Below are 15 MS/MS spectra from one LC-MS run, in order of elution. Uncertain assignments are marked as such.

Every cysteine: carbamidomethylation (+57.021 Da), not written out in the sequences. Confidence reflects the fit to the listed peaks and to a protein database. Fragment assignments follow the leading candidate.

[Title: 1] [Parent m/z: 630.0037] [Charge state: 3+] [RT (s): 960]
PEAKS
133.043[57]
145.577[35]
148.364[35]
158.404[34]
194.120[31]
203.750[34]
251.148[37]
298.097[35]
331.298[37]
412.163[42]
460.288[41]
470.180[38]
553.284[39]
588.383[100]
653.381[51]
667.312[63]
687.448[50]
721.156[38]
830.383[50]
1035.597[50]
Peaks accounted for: {"133.043": "immonium C(cam)", "470.180": "b4", "588.383": "y5", "653.381": "y12 2+", "687.448": "y6", "1035.597": "y9"}
Best candidate: ATCHLAQAPNHVVVSRK
Estimated probability: 90%
Mods: only the fixed ones | Intensity explained: 39% | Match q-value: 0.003

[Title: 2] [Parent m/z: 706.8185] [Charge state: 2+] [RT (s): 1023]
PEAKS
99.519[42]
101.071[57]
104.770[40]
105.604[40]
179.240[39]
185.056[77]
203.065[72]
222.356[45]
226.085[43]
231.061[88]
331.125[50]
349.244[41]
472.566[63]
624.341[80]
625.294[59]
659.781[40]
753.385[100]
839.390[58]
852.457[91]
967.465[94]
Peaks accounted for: {"101.071": "immonium Q", "203.065": "a2", "231.061": "b2", "331.125": "DSQ internal", "624.341": "y5", "753.385": "y6", "852.457": "y7", "967.465": "y8"}
Best candidate: DDSQDVEFSSRK
Estimated probability: 90%
Mods: none | Intensity explained: 52% | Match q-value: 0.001 | Protein match: Dentin matrix acidic phosphoprotein 1 (Dmp1, P98193)

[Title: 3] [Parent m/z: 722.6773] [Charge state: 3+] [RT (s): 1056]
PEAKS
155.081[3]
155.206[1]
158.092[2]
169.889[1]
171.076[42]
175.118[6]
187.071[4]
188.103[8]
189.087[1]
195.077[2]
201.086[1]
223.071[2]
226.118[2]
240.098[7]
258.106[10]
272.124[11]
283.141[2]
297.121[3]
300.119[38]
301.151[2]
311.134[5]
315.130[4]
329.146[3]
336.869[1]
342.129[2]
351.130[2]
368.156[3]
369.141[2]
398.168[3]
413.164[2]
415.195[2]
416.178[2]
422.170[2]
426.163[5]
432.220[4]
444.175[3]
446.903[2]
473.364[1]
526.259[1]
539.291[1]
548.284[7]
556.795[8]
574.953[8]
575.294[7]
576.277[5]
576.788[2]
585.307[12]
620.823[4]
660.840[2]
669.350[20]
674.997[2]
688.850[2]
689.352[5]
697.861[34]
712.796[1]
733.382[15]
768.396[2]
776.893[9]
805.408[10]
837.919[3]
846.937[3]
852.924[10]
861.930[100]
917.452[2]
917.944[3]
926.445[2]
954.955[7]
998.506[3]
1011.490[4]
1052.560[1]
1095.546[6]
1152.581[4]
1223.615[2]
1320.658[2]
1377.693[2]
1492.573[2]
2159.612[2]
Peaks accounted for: {"155.081": "GP internal", "158.092": "y1-NH3", "171.076": "P[Oxidation]G internal", "175.118": "y1", "187.071": "GE internal", "201.086": "SP[Oxidation] internal", "226.118": "AGP internal", "240.098": "b3-H2O", "258.106": "b3", "283.141": "GPAG internal", "297.121": "b4-H2O", "300.119": "P[Oxidation]GE internal", "315.130": "b4", "329.146": "P[Oxidation]GSA internal", "413.164": "P[Oxidation]GEP[Oxidation] internal", "415.195": "y4-NH3", "416.178": "a5", "426.163": "b5-H2O", "432.220": "y4", "444.175": "b5", "548.284": "y11-NH3 2+", "556.795": "y11 2+", "576.277": "y6", "576.788": "y12-NH3 2+", "585.307": "y12 2+", "620.823": "y13 2+", "660.840": "y14-NH3 2+", "669.350": "y14 2+", "688.850": "y15-H2O 2+", "689.352": "y15-NH3 2+", "697.861": "y15 2+", "733.382": "y16 2+", "768.396": "y17-NH3 2+", "776.893": "y17 2+", "805.408": "y18 2+", "852.924": "y19-H2O 2+", "861.930": "y19 2+", "917.452": "y20-H2O 2+", "917.944": "y20-NH3 2+", "926.445": "y20 2+", "954.955": "y21 2+", "998.506": "y10-NH3", "1011.490": "y22 2+", "1095.546": "y11-NH3", "1152.581": "y12-NH3", "1223.615": "y13-NH3", "1320.658": "y14-NH3", "1377.693": "y15-NH3"}
Best candidate: GSP[Oxidation]GEP[Oxidation]GSAGPAGPP[Oxidation]GLRGSP[Oxidation]GSR
Estimated probability: 75%

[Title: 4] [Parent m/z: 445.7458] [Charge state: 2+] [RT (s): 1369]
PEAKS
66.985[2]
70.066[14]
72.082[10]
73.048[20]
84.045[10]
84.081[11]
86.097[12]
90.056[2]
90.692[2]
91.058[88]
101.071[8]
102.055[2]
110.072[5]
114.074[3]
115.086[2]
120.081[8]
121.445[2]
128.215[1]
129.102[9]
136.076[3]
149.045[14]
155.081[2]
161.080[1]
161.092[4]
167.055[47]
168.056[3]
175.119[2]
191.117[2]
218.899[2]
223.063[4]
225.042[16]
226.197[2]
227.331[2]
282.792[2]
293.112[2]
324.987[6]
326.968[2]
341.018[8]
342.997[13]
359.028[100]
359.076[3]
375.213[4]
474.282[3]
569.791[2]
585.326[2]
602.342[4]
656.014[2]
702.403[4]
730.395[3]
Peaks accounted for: {"72.082": "immonium V", "84.045": "immonium Q-NH3", "90.056": "y1", "101.071": "immonium Q", "120.081": "immonium F", "161.092": "y2", "191.117": "a2", "375.213": "b3", "474.282": "b4", "602.342": "b5", "702.403": "a6", "730.395": "b6"}
Best candidate: AFRVQQAA
Estimated probability: 75%

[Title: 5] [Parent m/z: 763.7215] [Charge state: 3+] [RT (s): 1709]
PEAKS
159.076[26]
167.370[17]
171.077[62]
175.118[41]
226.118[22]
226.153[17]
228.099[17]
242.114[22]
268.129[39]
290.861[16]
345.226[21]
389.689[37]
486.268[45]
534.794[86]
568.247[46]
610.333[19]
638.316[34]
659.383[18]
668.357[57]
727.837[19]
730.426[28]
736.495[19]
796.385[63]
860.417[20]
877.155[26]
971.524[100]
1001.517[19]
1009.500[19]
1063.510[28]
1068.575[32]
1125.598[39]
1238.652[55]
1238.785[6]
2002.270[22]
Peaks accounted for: {"159.076": "b2", "171.077": "GP[Oxidation] internal", "175.118": "y1", "242.114": "GPS internal", "268.129": "P[Oxidation]GP internal", "345.226": "y3", "486.268": "y10 2+", "534.794": "y11 2+", "659.383": "y6", "668.357": "y14 2+", "730.426": "y7", "796.385": "b9", "971.524": "y10", "1009.500": "y22 2+", "1068.575": "y11", "1125.598": "y12", "1238.652": "y13"}
Best candidate: TGP[Oxidation]P[Oxidation]GPSGITGPP[Oxidation]GPP[Oxidation]GAAGKEGIR
Estimated probability: 35%
Runners-up: TGPP[Oxidation]GP[Oxidation]SGITGPP[Oxidation]GPP[Oxidation]GAAGKEGIR (prob. 35%)
The doubt is over which residue is modified.

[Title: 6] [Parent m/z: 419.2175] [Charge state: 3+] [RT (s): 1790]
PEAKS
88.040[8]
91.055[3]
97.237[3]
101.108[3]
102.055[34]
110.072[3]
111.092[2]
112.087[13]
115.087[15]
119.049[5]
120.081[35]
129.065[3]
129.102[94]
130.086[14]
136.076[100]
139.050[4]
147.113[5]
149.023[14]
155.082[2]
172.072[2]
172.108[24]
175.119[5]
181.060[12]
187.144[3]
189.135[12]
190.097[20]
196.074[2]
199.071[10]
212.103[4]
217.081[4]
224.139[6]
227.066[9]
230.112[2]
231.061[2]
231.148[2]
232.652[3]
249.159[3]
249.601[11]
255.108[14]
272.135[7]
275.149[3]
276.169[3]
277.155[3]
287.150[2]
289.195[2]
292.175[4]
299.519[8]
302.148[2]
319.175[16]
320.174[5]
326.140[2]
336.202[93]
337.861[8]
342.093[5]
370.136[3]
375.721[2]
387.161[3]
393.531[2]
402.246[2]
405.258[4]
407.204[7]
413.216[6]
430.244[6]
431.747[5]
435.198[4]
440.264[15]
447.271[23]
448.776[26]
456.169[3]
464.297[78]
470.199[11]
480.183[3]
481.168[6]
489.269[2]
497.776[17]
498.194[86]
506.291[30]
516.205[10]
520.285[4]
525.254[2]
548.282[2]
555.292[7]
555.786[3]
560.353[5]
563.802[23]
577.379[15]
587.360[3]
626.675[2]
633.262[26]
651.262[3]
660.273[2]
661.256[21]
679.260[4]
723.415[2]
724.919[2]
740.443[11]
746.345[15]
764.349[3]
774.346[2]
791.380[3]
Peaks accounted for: {"88.040": "immonium D", "101.108": "immonium K", "102.055": "a1", "112.087": "immonium R-NH3", "120.081": "immonium F", "136.076": "immonium Y", "172.108": "y1-NH3", "189.135": "y1", "217.081": "a2", "224.139": "y3-NH3 2+", "227.066": "b2-H2O", "231.061": "DD internal", "232.652": "y3 2+", "249.159": "YL-CO internal", "249.601": "b4-H2O 2+", "272.135": "DR internal", "276.169": "KF internal", "277.155": "YL internal", "289.195": "y4 2+", "299.519": "y6 3+", "319.175": "y2-NH3", "336.202": "y2", "337.861": "y7 3+", "342.093": "b3-H2O", "387.161": "DDR internal", "413.216": "precursor-H2O 3+", "435.198": "DRY internal", "440.264": "y6-NH3 2+", "447.271": "y3-NH3", "448.776": "y6 2+", "464.297": "y3", "497.776": "y7-NH3 2+", "498.194": "b4-H2O", "506.291": "y7 2+", "516.205": "b4", "525.254": "b8-H2O 2+", "548.282": "DRYL internal", "555.292": "y8-NH3 2+", "560.353": "y4-NH3", "563.802": "y8 2+", "577.379": "y4", "661.256": "b5-H2O", "679.260": "b5", "723.415": "y5-NH3", "740.443": "y5", "774.346": "b6-H2O"}
Best candidate: EDDRYLKFR[Methyl]
Estimated probability: 90%
Mods: methylation on R9 | Intensity explained: 68% | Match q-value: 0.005 | Protein match: Osteopontin (Spp1, P08721)

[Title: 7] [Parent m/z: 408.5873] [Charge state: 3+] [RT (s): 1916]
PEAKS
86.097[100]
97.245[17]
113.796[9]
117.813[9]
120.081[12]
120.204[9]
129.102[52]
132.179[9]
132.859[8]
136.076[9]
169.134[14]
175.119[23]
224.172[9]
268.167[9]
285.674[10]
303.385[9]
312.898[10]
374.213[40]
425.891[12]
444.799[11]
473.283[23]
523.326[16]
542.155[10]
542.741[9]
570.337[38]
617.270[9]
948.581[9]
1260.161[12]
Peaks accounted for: {"86.097": "immonium L/I", "175.119": "y1", "268.167": "PVA internal", "285.674": "y5 2+", "374.213": "y3", "473.283": "y4", "523.326": "b5-H2O", "570.337": "y5"}
Best candidate: EAIKVIPVAQR
Estimated probability: 90%
Mods: none | Intensity explained: 51% | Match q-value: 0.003 | Protein match: Osteopontin (Spp1, P08721)

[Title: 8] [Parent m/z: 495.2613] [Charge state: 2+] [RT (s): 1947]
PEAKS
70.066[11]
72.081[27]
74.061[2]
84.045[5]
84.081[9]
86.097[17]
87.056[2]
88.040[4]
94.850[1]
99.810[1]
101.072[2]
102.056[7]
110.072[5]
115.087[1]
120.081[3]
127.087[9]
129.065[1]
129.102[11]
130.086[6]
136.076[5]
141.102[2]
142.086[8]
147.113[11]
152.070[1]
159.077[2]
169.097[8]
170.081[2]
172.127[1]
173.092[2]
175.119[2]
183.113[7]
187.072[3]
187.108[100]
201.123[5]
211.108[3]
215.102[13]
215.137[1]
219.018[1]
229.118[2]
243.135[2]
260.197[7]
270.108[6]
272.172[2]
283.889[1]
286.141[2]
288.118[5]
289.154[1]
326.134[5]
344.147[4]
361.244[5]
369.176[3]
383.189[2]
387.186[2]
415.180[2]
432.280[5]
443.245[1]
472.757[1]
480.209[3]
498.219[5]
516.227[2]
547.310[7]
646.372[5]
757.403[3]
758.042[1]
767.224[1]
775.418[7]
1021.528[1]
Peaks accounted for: {"72.081": "immonium V", "74.061": "immonium T", "84.045": "immonium E-H2O", "84.081": "immonium K-NH3", "86.097": "immonium L/I", "88.040": "a1", "102.056": "immonium E", "129.102": "y1-H2O", "130.086": "y1-NH3", "147.113": "y1", "159.077": "DA-CO internal", "173.092": "AT internal", "187.072": "DA internal", "187.108": "a2", "201.123": "VE-CO internal", "211.108": "VE-H2O internal", "215.102": "b2", "215.137": "TL internal", "229.118": "VE internal", "260.197": "y2", "270.108": "DAT-H2O internal", "286.141": "VDA internal", "288.118": "DAT internal", "326.134": "b3-H2O", "344.147": "b3", "361.244": "y3", "387.186": "VDAT internal", "415.180": "EVDA internal", "432.280": "y4", "547.310": "y5", "646.372": "y6", "757.403": "y7-H2O", "775.418": "y7"}
Best candidate: DVEVDATLK
Estimated probability: 99%
Mods: none | Intensity explained: 74% | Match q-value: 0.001 | Protein match: Collagen alpha-1(II) chain (Col2a1, P05539)

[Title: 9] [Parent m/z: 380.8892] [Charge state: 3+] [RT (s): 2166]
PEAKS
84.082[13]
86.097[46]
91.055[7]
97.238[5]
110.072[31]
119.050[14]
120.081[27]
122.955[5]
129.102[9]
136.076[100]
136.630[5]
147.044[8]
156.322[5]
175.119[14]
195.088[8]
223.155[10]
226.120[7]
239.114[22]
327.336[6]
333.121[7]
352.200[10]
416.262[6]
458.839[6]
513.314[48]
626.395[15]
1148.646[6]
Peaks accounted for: {"86.097": "immonium L/I", "110.072": "immonium H", "136.076": "immonium Y", "175.119": "y1", "226.120": "PQ internal", "239.114": "TH internal", "352.200": "LTH internal", "416.262": "y3", "513.314": "y4", "626.395": "y5"}
Best candidate: YLTHLPQIR
Estimated probability: 99%
Mods: none | Intensity explained: 68% | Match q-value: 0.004 | Protein match: Matrix extracellular phosphoglycoprotein (Mepe, Q9ES02)

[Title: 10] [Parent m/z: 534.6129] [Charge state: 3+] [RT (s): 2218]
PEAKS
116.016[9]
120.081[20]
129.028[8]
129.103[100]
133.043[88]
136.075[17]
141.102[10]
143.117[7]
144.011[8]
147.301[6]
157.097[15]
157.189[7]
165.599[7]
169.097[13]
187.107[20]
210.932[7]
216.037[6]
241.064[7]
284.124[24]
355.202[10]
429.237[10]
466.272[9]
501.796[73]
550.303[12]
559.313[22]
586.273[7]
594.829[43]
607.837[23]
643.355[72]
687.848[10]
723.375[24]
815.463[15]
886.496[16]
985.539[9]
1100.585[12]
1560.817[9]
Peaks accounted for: {"129.103": "a2", "133.043": "immonium C(cam)", "136.075": "immonium Y", "157.097": "b2", "169.097": "y2-H2O", "187.107": "y2", "284.124": "PAD internal", "429.237": "y12 3+", "501.796": "y9 2+", "550.303": "y10-H2O 2+", "559.313": "y10 2+", "594.829": "y11 2+", "643.355": "y12 2+", "723.375": "y13 2+", "886.496": "y8-NH3", "1100.585": "y10-NH3"}
Best candidate: GVCPADVAYRVARPA
Estimated probability: 90%
Mods: only the fixed ones | Intensity explained: 74% | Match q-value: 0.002 | Protein match: Collagen type XI alpha 2 chain (Col11a2, A0ABK0M6S3)

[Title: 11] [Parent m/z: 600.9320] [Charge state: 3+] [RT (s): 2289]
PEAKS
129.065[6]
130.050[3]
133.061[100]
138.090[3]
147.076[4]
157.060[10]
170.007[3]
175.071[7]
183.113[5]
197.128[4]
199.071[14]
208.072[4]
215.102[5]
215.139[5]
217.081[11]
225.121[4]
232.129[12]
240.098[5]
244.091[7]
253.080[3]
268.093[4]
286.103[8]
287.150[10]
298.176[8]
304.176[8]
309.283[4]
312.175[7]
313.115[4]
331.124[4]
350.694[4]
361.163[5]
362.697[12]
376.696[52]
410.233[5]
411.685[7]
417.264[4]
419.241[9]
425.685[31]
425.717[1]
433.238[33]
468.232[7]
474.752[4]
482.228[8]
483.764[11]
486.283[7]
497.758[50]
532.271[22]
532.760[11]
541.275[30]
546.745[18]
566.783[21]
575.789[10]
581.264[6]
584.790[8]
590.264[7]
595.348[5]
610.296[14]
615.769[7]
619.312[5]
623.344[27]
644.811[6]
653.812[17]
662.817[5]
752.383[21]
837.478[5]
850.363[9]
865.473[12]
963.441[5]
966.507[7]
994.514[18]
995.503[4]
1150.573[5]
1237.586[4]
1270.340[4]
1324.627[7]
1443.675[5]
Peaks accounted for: {"133.061": "y1", "147.076": "SS-CO internal", "157.060": "SS-H2O internal", "175.071": "SS internal", "199.071": "ES-H2O internal", "215.102": "y2-NH3", "217.081": "ES internal", "232.129": "y2", "287.150": "b2-NH3", "304.176": "b2", "312.175": "b5-H3PO4 2+", "361.163": "b5 2+", "376.696": "b6-H3PO4 2+", "417.264": "b3", "425.685": "b6 2+", "433.238": "b7-H3PO4 2+", "482.228": "b7 2+", "486.283": "b4-H3PO4", "497.758": "b8-H3PO4 2+", "541.275": "b9-H3PO4 2+", "546.745": "b8 2+", "581.264": "b9-H2O 2+", "584.790": "b10-H3PO4 2+", "590.264": "b9 2+", "623.344": "b5-H3PO4", "752.383": "b6-H3PO4", "850.363": "b6", "865.473": "b7-H3PO4", "963.441": "b7", "994.514": "b8-H3PO4"}
Best candidate: FRIS[Phospho]HELESSSSEVN
Estimated probability: 99%
Mods: phosphorylation on S4 | Intensity explained: 63% | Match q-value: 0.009 | Protein match: Osteopontin (Spp1, P08721)

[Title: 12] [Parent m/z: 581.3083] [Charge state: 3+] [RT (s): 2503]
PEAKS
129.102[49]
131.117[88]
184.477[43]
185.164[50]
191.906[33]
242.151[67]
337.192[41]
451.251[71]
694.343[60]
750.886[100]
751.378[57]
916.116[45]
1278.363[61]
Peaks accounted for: {"242.151": "b2", "337.192": "y5 2+", "451.251": "y7 2+", "694.343": "y11 2+", "750.886": "y12 2+"}
Best candidate: IQLVEEELDR[Methyl]AQER
Estimated probability: 15%
Runners-up: IQLVEEELDRAQE[Methyl]R (prob. 15%)
The doubt is over which residue is modified.

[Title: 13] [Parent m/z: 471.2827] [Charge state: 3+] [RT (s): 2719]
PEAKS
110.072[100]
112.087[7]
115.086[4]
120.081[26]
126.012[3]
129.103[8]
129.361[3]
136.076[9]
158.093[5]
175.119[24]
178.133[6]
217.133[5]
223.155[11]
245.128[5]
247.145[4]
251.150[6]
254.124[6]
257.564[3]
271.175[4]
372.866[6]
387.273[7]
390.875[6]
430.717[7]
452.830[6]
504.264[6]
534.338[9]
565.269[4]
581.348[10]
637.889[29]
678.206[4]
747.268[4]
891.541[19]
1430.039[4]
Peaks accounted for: {"110.072": "immonium H", "112.087": "immonium R-NH3", "120.081": "immonium F", "158.093": "y1-NH3", "175.119": "y1", "217.133": "PF-CO internal", "223.155": "a2", "245.128": "PF internal", "247.145": "FV internal", "251.150": "b2", "271.175": "y2-NH3", "387.273": "y3", "504.264": "b4-NH3", "534.338": "y4", "581.348": "y9 2+", "637.889": "y10 2+", "891.541": "y7"}
Best candidate: HLNRPFIFVLR
Estimated probability: 99%
Mods: none | Intensity explained: 77% | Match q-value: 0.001 | Protein match: Alpha-2 antiplasmin (Serpinf1, Q68G45)

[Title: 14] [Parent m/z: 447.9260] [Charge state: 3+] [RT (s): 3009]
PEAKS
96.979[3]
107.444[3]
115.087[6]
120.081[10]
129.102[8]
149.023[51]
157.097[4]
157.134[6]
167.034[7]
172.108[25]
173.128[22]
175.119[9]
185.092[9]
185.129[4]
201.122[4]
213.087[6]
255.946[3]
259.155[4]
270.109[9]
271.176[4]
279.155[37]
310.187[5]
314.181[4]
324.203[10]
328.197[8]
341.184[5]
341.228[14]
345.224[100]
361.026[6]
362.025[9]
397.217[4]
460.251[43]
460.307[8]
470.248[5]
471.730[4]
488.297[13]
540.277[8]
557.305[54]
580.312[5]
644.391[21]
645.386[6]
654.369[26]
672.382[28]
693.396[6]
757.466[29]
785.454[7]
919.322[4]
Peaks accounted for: {"120.081": "immonium F", "129.102": "GV-CO internal", "157.097": "GV internal", "157.134": "a2", "172.108": "y1-NH3", "173.128": "SL-CO internal", "185.092": "PS internal", "185.129": "b2", "201.122": "SL internal", "213.087": "PD internal", "270.109": "PDG internal", "271.176": "y2-NH3", "279.155": "y5 2+", "324.203": "b3-NH3", "328.197": "y3-NH3", "341.228": "b3", "345.224": "y3", "460.251": "y4", "488.297": "b4", "540.277": "y5-NH3", "557.305": "y5", "644.391": "a6", "654.369": "b6-H2O", "672.382": "b6"}
Best candidate: ALRFPSLPDGVR[Methyl]
Estimated probability: 80%

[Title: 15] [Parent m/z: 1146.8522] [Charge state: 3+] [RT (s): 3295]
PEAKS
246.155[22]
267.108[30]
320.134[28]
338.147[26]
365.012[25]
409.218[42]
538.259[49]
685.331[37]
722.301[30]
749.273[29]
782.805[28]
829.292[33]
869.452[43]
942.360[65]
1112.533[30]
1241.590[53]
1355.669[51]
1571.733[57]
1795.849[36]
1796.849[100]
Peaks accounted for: {"246.155": "y2", "267.108": "b2", "320.134": "b3-H2O", "338.147": "b3", "409.218": "y3", "538.259": "y4", "685.331": "y5", "829.292": "b7", "869.452": "y7", "942.360": "b8", "1112.533": "y9", "1241.590": "y10", "1795.849": "y15"}
Best candidate: HEASEDCISQGGTLGTPQSELENEALFEYAR
Estimated probability: 90%
Mods: only the fixed ones | Intensity explained: 61% | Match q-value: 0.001

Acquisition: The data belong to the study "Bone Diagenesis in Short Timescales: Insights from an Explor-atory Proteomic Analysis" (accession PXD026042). The biological material was derived from Rattus rattus. Exploratory bottom-up proteomics of rat limb bones to see how post-mortem conditions affect bone protein decay over short forensic timescales. Whole carcasses and excised fleshed limbs were exposed on a plastic surface, and defleshed bones were buried in soil. Samples were retrieved at intervals over 28 weeks, with 0-week controls. Bone decalcified in 10% formic acid; the insoluble pellet was extracted with guanidine hydrochloride, buffer-exchanged, reduced, alkylated, trypsin-digested and C18-desalted; nanoLC-MS/MS on a Q Exactive Plus with a top-10 DDA method. The sample: material: limb bone; extract: acid-insoluble guanidine hydrochloride extract. The digesting enzyme was trypsin.